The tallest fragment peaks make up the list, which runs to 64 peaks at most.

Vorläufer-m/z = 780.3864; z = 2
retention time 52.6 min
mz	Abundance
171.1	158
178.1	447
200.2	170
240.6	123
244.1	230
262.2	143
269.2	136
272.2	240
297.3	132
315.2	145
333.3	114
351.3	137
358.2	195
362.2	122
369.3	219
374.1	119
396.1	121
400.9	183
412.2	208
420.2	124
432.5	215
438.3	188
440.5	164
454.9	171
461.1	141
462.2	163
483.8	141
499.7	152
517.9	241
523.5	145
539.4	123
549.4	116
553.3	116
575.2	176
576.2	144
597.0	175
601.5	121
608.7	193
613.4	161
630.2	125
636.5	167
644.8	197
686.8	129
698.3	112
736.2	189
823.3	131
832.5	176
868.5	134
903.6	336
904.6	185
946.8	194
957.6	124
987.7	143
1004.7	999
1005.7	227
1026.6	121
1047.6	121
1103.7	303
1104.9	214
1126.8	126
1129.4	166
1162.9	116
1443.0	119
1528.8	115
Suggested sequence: VNGDAVTAEQLESAR 99%
Modifications: none
Molecular formula: C63H106N20O26
Error: -0.3 ppm
Intensity explained: 31%
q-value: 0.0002
Protein: peptidylprolyl isomerase (DR_0071, Q9RY79)
Organism: Deinococcus radiodurans
Neutral mass: 1558.758 Da
Ion assignments: 333.3 is y3, 358.2 is a4, 369.3 is b4-NH3, 462.2 is y4, 539.4 is b6-NH3, 575.2 is y5, 832.5 is y7, 903.6 is y8, 904.6 is y8 iso1, 987.7 is y9-NH3, 1004.7 is y9, 1005.7 is y9 iso1, 1103.7 is y10, 1104.9 is y10 iso1

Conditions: Species of origin: Deinococcus radiodurans R1 = ATCC 13939 = DSM 20539. Proteolysis was carried out with trypsin. Tandem mass spectra were obtained by HCD. Fragments were measured at unit resolution, so match them within 0.5 m/z.